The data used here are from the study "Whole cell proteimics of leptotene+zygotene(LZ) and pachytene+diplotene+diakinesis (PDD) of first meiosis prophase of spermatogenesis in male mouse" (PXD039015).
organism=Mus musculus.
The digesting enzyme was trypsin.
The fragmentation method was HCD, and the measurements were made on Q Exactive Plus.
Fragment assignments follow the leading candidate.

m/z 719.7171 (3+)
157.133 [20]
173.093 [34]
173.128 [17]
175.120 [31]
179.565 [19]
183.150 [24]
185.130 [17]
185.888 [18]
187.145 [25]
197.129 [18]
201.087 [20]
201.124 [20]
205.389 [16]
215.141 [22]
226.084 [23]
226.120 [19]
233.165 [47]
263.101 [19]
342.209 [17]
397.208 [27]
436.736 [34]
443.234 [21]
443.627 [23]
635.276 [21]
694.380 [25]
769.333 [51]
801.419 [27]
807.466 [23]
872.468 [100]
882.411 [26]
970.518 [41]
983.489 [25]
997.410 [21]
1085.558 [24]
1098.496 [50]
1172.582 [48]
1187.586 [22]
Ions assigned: b8²⁺ at 436.74, y6 at 694.38, b7 at 801.42, y7 at 807.47, b8 at 872.47, y8 at 970.52, y9 at 1085.56, y10 at 1172.58, b11 at 1187.59
Call: SRPLEFAAISDYLDTFALK (probable)
Molecular formula: C100H153N23O30
Theoretical neutral mass: 2156.1154 Da
Intensity explained: 33%
Taxon: Mus musculus
Measured neutral mass: 2156.129 Da
Order not fixed by the main ion series: S1-A7, D14-K19